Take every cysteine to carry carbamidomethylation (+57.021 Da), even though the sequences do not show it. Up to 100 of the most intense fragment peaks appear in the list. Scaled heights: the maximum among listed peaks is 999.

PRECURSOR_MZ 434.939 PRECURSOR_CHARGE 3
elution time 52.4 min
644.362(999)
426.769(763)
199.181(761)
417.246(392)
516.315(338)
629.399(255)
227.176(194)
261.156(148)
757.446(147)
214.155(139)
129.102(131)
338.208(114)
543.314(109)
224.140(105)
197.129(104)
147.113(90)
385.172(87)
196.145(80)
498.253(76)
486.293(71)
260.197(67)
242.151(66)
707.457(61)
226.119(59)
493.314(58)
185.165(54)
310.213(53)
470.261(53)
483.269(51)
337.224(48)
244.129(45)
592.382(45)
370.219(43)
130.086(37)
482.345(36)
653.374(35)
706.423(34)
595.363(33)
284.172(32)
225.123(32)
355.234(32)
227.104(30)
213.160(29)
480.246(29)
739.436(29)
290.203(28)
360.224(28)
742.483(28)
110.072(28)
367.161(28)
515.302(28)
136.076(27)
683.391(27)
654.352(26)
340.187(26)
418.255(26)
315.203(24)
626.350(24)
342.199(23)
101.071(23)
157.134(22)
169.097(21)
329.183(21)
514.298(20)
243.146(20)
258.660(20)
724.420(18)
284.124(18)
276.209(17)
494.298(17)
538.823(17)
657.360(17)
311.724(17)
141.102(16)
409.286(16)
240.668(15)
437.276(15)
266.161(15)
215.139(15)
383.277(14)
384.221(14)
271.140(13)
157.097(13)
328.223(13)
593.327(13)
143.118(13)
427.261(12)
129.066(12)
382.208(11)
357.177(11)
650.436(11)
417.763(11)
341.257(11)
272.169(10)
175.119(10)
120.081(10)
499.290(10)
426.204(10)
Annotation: [(101.071, "Imm-Q"), (110.072, "Imm-H"), (129.102, "y1-H2O"), (130.086, "y1-NH3"), (147.113, "y1"), (199.181, "a2"), (226.119, "internal PAG"), (227.176, "b2"), (242.151, "internal AGL"), (266.161, "y2-H2O"), (284.172, "y2"), (290.203, "b5²⁺"), (383.277, "b3"), (482.345, "b4"), (483.269, "y4"), (538.823, "y10²⁺"), (595.363, "y11²⁺"), (650.436, "b6"), (653.374, "y6"), (707.457, "b7")]
Best hit: LLRVPAGLAQHK
Conf.: 99%
Mods: none | Chemical formula: C59H103N19O14 | Bonds covered: 10 of 11 | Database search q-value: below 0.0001 | Taxon: Mus musculus | Residues the ladder does not order: A9-Q10

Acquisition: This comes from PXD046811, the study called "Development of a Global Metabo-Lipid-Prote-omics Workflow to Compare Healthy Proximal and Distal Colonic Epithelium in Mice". The material is from Mus musculus. The protease used was trypsin. For these measurements the instrument was Q Exactive HF-X and fragmentation was done by HCD.